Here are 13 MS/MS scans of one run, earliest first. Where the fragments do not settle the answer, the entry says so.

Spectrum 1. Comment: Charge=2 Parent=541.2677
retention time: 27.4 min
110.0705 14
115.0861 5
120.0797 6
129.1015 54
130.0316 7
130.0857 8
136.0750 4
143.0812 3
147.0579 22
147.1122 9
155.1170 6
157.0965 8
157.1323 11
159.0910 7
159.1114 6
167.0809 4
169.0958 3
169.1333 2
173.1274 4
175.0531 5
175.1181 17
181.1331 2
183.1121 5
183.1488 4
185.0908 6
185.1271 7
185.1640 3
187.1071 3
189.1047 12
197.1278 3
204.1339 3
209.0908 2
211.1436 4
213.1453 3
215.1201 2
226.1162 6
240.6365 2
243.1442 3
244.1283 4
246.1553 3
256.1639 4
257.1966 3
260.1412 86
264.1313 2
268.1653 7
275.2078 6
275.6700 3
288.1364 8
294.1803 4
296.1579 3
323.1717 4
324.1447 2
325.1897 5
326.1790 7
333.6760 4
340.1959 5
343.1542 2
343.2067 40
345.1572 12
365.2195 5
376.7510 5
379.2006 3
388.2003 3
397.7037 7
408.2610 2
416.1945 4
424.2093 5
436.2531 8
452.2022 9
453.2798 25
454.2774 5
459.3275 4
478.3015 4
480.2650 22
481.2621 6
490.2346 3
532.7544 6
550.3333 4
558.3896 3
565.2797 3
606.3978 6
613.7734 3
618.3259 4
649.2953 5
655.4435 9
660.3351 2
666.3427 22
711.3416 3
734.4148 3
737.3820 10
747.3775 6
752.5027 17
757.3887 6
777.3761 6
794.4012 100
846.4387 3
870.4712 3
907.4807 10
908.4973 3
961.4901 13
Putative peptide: C[+71.0371]IGAWHPAR - 90%
Labelled peaks: 175.1181 is y1; 246.1553 is y2; 343.2067 is y3; 480.2650 is y4; 240.6365 is y4^2; 666.3427 is y5; 333.6760 is y5^2; 737.3820 is y6; 794.4012 is y7; 397.7037 is y7^2; 907.4807 is y8; 288.1364 is b2; 345.1572 is b3; 416.1945 is b4; 326.1790 is y3-NH3; 777.3761 is y7-NH3; 147.0579 is a1; 260.1412 is a2; 388.2003 is a4; 532.7544 is parent-NH3^2; 169.0958 is PA internal; 324.1447 is WH internal; 452.2022 is GAWH internal; 110.0705 is H immonium; 159.0910 is W immonium

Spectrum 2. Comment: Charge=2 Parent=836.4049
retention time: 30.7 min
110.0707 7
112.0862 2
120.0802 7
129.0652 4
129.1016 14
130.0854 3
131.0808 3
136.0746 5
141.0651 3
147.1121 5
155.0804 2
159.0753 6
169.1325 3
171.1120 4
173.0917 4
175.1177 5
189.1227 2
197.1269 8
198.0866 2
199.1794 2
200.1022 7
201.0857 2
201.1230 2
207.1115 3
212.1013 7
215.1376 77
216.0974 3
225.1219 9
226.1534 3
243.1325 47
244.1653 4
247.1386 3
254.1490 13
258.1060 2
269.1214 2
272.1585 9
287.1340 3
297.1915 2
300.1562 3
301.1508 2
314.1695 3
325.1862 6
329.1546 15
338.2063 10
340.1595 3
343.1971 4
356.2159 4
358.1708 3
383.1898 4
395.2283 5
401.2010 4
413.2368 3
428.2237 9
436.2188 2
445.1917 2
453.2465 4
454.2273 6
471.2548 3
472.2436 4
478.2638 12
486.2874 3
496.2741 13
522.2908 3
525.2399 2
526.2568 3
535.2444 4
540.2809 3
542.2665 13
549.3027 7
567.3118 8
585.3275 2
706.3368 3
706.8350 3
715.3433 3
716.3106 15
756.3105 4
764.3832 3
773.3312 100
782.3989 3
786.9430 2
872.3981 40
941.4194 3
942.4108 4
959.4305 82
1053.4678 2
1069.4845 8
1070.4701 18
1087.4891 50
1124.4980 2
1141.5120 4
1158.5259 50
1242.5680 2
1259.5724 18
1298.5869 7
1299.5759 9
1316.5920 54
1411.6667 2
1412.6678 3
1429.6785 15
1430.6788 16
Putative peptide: EILGTAQSVGC[+71.0371]NVD[-18.0106]GR - 40%
Labelled peaks: 175.1177 is y1; 329.1546 is y3; 428.2237 is y4; 542.2665 is y5; 716.3106 is y6; 773.3312 is y7; 872.3981 is y8; 959.4305 is y9; 1087.4891 is y10; 1158.5259 is y11; 1259.5724 is y12; 1316.5920 is y13; 1429.6785 is y14; 715.3433 is y14^2; 243.1325 is b2; 356.2159 is b3; 413.2368 is b4; 525.2399 is y5-NH3; 756.3105 is y7-NH3; 941.4194 is y9-H2O; 942.4108 is y9-NH3; 1069.4845 is y10-H2O; 1070.4701 is y10-NH3; 535.2444 is y10-H2O^2; 1298.5869 is y13-H2O; 1299.5759 is y13-NH3; 1411.6667 is y14-H2O; 706.3368 is y14-H2O^2; 706.8350 is y14-NH3^2; 225.1219 is b2-H2O; 338.2063 is b3-H2O; 395.2283 is b4-H2O; 496.2741 is b5-H2O; 567.3118 is b6-H2O; 782.3989 is b8-H2O; 215.1376 is a2; 131.0808 is GT-CO internal; 141.0651 is GT-H2O internal; 155.0804 is TA-H2O internal; 159.0753 is GT internal; 171.1120 is LG internal; 173.0917 is TA internal; 198.0866 is QS-H2O internal; 200.1022 is AQ internal; 216.0974 is QS internal; 254.1490 is LGT-H2O internal; 269.1214 is AQS-H2O internal; 272.1585 is LGT internal; 287.1340 is AQS internal; 301.1508 is TAQ internal; 343.1971 is LGTA internal; 358.1708 is GTAQ internal; 112.0862 is R-NH3 immonium; 1412.6678 is y14-H2O isotope; 1430.6788 is y14 isotope

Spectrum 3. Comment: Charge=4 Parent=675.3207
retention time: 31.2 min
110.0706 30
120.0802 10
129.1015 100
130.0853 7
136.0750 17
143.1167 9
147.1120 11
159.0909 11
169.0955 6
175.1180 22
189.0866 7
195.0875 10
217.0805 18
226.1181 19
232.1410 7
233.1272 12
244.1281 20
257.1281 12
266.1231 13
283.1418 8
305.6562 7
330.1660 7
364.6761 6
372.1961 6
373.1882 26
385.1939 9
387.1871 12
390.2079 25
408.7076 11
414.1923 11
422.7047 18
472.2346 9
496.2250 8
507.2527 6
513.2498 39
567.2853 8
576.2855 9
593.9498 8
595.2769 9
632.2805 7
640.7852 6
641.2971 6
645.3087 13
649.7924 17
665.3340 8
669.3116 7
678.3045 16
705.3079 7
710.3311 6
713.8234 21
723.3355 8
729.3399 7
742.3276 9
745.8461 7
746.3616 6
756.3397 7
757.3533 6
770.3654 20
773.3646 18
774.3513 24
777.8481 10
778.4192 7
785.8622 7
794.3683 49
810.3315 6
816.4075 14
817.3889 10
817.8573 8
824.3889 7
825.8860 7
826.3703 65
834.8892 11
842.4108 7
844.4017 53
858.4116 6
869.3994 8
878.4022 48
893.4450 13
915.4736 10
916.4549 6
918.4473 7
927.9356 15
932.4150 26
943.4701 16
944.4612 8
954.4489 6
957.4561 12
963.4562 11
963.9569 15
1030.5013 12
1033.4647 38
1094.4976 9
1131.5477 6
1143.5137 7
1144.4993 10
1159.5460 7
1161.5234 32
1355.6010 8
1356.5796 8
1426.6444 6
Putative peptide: no confident match

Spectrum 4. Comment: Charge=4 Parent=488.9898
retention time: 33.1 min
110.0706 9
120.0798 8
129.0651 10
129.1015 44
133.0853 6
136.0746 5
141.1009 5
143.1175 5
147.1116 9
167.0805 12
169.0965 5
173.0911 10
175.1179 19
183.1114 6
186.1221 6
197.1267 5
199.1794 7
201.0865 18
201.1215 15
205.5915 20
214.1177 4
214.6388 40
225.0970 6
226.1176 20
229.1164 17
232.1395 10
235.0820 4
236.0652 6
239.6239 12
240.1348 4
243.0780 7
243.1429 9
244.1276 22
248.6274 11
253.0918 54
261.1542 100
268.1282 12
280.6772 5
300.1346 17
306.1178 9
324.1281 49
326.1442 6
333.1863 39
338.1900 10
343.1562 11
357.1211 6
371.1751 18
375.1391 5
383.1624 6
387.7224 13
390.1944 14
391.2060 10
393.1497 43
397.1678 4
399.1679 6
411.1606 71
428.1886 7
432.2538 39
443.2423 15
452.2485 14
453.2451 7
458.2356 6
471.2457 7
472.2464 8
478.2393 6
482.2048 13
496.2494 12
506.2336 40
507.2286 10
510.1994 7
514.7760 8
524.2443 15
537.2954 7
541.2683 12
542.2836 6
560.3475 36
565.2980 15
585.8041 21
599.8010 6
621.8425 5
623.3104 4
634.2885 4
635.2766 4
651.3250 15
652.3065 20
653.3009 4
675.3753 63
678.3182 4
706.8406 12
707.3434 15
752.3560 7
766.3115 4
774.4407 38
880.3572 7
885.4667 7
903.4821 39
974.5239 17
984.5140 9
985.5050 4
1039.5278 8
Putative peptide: DHASIQMN(-17.03)VAEVDKVTGR - 75%
Labelled peaks: 175.1179 is y1; 232.1395 is y2; 333.1863 is y3; 432.2538 is y4; 560.3475 is y5; 280.6772 is y5^2; 675.3753 is y6; 338.1900 is y6^2; 774.4407 is y7; 387.7224 is y7^2; 903.4821 is y8; 452.2485 is y8^2; 974.5239 is y9; 537.2954 is y10^2; 585.8041 is y11^2; 651.3250 is y12^2; 253.0918 is b2; 324.1281 is b3; 411.1606 is b4; 524.2443 is b5; 652.3065 is b6; 880.3572 is b8; 885.4667 is y8-H2O; 443.2423 is y8-H2O^2; 706.8406 is y13-NH3^2; 235.0820 is b2-H2O; 306.1178 is b3-H2O; 393.1497 is b4-H2O; 506.2336 is b5-H2O; 634.2885 is b6-H2O; 635.2766 is b6-NH3; 766.3115 is b7-NH3; 225.0970 is a2; 383.1624 is a4; 496.2494 is a5; 173.0911 is AE-CO internal; 183.1114 is SI-H2O internal; 201.0865 is AE internal; 201.1215 is SI internal; 229.1164 is EV internal; 244.1276 is DK internal; 268.1282 is N(-17.03)VA internal; 357.1211 is QMN(-17.03) internal; 397.1678 is N(-17.03)VAE internal; 399.1679 is MN(-17.03)VA internal; 110.0706 is H immonium; 707.3434 is y13-NH3^2 isotope

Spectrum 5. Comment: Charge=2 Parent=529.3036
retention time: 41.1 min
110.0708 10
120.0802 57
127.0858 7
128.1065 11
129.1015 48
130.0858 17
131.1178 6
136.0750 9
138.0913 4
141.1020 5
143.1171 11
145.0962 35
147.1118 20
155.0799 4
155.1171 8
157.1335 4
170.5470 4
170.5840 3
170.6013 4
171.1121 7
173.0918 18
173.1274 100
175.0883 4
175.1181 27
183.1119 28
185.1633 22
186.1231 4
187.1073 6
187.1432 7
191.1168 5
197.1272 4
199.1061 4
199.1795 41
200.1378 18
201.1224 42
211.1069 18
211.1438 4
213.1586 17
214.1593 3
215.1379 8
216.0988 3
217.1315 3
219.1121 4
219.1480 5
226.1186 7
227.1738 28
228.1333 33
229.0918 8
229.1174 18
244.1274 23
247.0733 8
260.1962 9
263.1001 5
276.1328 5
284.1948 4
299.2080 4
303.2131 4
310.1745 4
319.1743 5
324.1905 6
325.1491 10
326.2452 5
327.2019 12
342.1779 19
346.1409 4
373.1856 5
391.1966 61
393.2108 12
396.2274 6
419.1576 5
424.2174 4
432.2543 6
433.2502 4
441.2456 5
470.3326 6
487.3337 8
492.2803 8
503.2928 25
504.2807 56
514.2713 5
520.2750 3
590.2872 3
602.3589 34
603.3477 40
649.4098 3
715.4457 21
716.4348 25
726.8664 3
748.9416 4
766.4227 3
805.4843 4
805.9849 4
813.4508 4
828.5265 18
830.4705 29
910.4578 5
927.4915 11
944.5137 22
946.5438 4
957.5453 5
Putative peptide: LNNLVLFD(-18.01)K - 90%
Labelled peaks: 147.1118 is y1; 244.1274 is y2; 391.1966 is y3; 504.2807 is y4; 603.3477 is y5; 716.4348 is y6; 830.4705 is y7; 944.5137 is y8; 228.1333 is b2; 342.1779 is b3; 129.1015 is y1-H2O; 130.0858 is y1-NH3; 226.1186 is y2-H2O; 373.1856 is y3-H2O; 813.4508 is y7-NH3; 927.4915 is y8-NH3; 211.1069 is b2-NH3; 325.1491 is b3-NH3; 649.4098 is b6-H2O; 200.1378 is a2; 326.2452 is LVL internal; 327.2019 is NLV internal; 441.2456 is NNLV internal; 120.0802 is F immonium

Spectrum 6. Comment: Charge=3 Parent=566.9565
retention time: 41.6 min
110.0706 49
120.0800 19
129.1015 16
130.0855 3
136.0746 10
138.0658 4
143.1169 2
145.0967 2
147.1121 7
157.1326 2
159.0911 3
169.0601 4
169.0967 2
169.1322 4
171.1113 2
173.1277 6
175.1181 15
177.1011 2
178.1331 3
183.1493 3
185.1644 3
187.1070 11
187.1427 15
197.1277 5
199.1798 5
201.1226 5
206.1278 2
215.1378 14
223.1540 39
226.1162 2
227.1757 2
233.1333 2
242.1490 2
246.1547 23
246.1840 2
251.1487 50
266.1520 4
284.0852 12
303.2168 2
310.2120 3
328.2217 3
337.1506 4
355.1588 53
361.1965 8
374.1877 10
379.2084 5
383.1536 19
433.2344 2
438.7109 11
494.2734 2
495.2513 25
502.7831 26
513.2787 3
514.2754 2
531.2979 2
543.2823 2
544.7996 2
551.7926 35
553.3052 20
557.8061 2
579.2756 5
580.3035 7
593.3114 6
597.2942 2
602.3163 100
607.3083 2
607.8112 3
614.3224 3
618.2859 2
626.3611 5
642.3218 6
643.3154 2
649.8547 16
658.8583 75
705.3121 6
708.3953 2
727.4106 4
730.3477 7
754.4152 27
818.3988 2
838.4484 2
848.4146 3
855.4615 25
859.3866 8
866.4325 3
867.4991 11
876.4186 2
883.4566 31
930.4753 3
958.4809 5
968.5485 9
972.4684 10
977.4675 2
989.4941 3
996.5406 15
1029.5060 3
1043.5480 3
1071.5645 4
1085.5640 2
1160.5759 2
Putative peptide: (-18.01)-EGDVLTLLESEREAR - 75%
Labelled peaks: 175.1181 is y1; 246.1547 is y2; 531.2979 is y4; 266.1520 is y4^2; 374.1877 is y6^2; 876.4186 is y7; 438.7109 is y7^2; 989.4941 is y8; 495.2513 is y8^2; 551.7926 is y9^2; 602.3163 is y10^2; 658.8583 is y11^2; 708.3953 is y12^2; 169.0601 is b2; 284.0852 is b3; 383.1536 is b4; 514.2754 is y4-NH3; 642.3218 is y5-H2O; 643.3154 is y5-NH3; 730.3477 is y6-NH3; 859.3866 is y7-NH3; 972.4684 is y8-NH3; 543.2823 is y9-NH3^2; 593.3114 is y10-H2O^2; 649.8547 is y11-H2O^2; 579.2756 is b6-H2O; 355.1588 is a4; 310.2120 is LTL-H2O internal; 328.2217 is LTL internal

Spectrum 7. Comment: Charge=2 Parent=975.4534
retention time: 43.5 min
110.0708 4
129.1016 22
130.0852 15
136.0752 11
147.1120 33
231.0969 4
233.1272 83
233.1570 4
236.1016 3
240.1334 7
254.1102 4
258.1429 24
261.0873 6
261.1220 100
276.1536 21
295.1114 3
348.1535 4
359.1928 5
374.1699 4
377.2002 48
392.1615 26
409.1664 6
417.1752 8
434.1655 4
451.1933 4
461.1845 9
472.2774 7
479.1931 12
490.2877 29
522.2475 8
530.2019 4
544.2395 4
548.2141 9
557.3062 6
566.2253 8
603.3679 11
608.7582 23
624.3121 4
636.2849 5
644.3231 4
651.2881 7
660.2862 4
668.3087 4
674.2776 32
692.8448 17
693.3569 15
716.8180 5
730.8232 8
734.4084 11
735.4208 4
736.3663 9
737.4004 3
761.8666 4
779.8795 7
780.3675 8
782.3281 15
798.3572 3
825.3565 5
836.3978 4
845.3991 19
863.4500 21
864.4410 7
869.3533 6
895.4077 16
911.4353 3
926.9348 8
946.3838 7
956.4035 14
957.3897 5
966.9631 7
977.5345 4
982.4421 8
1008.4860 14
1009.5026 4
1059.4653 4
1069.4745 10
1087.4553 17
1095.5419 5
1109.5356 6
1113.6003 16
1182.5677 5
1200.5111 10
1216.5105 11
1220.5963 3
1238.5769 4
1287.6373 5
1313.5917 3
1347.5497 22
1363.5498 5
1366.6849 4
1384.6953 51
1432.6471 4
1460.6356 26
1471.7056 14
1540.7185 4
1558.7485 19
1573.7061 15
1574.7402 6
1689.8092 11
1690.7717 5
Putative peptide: PYMSSPC[+71.0371]HIEMILTEK - 90%
Labelled peaks: 147.1120 is y1; 276.1536 is y2; 377.2002 is y3; 490.2877 is y4; 603.3679 is y5; 734.4084 is y6; 863.4500 is y7; 1113.6003 is y9; 557.3062 is y9^2; 1287.6373 is y10; 644.3231 is y10^2; 1384.6953 is y11; 692.8448 is y11^2; 1471.7056 is y12; 736.3663 is y12^2; 1558.7485 is y13; 779.8795 is y13^2; 1689.8092 is y14; 845.3991 is y14^2; 926.9348 is y15^2; 261.1220 is b2; 392.1615 is b3; 479.1931 is b4; 566.2253 is b5; 1087.4553 is b9; 544.2395 is b9^2; 1216.5105 is b10; 608.7582 is b10^2; 1347.5497 is b11; 674.2776 is b11^2; 1460.6356 is b12; 730.8232 is b12^2; 1573.7061 is b13; 129.1016 is y1-H2O; 130.0852 is y1-NH3; 258.1429 is y2-H2O; 359.1928 is y3-H2O; 472.2774 is y4-H2O; 1366.6849 is y11-H2O; 836.3978 is y14-H2O^2; 461.1845 is b4-H2O; 548.2141 is b5-H2O; 233.1272 is a2; 1059.4653 is a9; 231.0969 is TE internal; 261.0873 is EM internal; 295.1114 is YM internal; 374.1699 is IEM internal; 409.1664 is PC[+71.0371]H internal; 522.2475 is PC[+71.0371]HI internal; 651.2881 is PC[+71.0371]HIE internal; 782.3281 is PC[+71.0371]HIEM internal; 110.0708 is H immonium; 136.0752 is Y immonium

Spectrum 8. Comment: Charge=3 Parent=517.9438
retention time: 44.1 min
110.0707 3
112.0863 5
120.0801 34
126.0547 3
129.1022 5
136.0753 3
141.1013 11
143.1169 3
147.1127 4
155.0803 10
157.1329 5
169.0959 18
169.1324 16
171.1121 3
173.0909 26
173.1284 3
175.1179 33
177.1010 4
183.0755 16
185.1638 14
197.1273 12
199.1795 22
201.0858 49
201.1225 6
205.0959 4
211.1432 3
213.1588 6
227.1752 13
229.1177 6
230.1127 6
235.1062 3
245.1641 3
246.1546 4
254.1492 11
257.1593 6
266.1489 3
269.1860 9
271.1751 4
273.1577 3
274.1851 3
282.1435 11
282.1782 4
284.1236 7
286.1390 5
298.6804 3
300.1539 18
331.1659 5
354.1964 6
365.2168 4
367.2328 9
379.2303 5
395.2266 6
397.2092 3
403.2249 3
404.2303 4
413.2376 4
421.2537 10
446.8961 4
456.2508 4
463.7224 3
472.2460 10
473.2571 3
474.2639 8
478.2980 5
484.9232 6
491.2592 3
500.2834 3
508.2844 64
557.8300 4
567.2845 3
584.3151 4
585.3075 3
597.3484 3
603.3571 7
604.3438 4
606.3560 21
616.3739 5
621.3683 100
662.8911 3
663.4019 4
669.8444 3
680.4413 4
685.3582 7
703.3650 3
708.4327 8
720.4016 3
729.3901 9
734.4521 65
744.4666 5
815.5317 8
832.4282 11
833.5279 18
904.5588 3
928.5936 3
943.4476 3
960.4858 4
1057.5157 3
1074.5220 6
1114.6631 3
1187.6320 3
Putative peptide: no confident match

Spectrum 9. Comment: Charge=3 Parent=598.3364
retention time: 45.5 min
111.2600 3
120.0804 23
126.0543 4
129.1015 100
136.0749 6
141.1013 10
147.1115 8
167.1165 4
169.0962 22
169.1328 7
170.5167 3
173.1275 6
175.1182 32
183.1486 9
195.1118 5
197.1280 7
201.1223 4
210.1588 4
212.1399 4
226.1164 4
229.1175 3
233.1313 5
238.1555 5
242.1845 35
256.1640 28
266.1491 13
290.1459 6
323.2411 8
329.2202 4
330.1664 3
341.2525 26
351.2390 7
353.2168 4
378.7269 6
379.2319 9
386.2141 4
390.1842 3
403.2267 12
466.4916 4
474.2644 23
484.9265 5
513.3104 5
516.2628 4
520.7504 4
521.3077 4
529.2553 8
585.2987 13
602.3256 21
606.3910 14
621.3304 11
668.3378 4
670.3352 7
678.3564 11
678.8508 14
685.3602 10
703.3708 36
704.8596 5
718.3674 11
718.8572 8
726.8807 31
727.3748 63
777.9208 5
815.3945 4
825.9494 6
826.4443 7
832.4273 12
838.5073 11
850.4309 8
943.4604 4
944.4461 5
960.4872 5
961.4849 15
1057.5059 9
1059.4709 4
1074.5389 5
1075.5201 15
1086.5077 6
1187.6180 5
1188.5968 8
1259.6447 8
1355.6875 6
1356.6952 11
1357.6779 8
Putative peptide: unknown

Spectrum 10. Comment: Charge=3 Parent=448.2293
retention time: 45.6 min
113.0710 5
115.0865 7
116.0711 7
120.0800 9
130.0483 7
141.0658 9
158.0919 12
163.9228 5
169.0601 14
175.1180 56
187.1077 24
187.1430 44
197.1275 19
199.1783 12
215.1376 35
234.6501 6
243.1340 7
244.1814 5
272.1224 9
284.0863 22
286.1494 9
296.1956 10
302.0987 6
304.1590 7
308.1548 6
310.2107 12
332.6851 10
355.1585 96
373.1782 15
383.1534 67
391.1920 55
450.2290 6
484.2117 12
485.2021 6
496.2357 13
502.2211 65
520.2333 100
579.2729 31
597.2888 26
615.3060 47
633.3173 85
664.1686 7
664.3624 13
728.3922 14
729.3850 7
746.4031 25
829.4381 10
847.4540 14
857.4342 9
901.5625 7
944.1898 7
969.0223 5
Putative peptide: unassigned

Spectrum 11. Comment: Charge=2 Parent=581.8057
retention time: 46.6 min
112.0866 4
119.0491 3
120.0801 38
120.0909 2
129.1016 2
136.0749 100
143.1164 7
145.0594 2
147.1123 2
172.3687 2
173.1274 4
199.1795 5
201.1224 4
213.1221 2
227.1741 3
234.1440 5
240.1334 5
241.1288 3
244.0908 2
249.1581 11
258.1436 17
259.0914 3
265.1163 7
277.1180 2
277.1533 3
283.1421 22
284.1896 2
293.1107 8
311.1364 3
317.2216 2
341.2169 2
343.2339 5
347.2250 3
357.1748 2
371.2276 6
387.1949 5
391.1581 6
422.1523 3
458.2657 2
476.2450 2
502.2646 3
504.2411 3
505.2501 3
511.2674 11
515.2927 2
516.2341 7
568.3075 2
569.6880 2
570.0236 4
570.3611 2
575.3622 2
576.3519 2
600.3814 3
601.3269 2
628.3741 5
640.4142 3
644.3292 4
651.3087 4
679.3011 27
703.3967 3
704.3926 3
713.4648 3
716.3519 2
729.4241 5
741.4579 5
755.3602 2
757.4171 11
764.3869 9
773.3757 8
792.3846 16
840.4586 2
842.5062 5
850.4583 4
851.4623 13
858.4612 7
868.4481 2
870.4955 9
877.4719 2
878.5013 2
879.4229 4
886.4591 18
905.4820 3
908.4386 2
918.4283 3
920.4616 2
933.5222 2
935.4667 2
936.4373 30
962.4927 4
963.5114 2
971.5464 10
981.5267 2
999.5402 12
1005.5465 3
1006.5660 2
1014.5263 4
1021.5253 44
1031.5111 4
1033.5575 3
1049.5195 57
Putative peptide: ISGLIYEET(-18.01)R - 80% / ISGLIYEE(-18.01)TR - 5%
Labelled peaks, assuming the first: 387.1949 is y3; 516.2341 is y4; 679.3011 is y5; 792.3846 is y6; 962.4927 is y8; 1049.5195 is y9; 201.1224 is b2; 258.1436 is b3; 371.2276 is b4; 241.1288 is y2-NH3; 1031.5111 is y9-H2O; 240.1334 is b3-H2O; 173.1274 is a2; 343.2339 is a4; 422.1523 is YEE internal; 112.0866 is R-NH3 immonium; 136.0749 is Y immonium

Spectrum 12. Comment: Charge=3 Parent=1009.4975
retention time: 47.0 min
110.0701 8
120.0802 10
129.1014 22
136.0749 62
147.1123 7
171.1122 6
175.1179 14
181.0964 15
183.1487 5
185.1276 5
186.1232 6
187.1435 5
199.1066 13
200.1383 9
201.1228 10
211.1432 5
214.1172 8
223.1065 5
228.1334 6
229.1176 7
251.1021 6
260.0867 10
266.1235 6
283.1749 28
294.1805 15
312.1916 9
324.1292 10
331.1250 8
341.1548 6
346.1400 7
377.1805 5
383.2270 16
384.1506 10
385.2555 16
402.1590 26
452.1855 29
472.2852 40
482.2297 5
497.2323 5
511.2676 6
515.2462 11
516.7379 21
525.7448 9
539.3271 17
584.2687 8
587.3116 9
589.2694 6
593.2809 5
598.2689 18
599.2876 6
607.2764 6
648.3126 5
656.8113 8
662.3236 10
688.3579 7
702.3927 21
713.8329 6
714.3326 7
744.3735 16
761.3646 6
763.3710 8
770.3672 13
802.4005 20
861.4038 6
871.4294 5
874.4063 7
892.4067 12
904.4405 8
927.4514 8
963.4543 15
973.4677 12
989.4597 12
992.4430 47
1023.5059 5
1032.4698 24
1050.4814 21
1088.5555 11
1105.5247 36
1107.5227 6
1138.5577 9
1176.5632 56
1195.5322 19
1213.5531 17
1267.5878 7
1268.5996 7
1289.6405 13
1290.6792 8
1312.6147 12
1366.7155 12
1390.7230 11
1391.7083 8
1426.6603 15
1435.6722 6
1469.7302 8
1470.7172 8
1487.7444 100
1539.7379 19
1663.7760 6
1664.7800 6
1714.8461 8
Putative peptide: none found

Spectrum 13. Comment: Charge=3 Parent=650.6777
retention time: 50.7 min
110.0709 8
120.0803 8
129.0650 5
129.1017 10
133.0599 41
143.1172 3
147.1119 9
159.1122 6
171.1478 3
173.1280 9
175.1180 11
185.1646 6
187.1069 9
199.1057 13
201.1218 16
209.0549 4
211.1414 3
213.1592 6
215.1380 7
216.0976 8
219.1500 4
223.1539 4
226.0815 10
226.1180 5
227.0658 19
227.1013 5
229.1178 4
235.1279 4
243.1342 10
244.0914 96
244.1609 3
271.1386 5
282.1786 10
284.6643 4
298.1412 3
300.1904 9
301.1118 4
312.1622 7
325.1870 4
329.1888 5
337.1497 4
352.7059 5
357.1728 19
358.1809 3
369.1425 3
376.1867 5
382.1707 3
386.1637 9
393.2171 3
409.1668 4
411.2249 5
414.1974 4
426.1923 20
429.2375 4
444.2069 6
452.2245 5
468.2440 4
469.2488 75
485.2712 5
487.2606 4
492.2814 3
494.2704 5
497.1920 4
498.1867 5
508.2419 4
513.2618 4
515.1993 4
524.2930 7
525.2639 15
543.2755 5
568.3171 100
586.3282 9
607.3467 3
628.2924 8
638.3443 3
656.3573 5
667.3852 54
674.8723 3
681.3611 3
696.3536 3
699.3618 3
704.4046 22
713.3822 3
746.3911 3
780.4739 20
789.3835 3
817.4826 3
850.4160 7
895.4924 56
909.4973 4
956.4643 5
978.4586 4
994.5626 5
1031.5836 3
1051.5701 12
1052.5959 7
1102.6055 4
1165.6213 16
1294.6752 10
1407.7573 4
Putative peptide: no confident match

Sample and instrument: The sample is from Homo sapiens. The study looks for interaction partners that may mediate oncogenesis driven by the FGFR3-TACC3 fusion in lung cancer. FLAG immunoprecipitates from A549 cells expressing FGFR3 or one of two FGFR3-TACC3 fusion variants (FTS, FTL) were analysed by label-free quantitative proteomics. Recorded for this sample: strain: A549; material: cell lysate immunoprecipitate; extract: anti-FLAG immunoprecipitation. For digestion, trypsin was used. The fragmentation method was HCD, and the measurements were made on Orbitrap Exploris 480.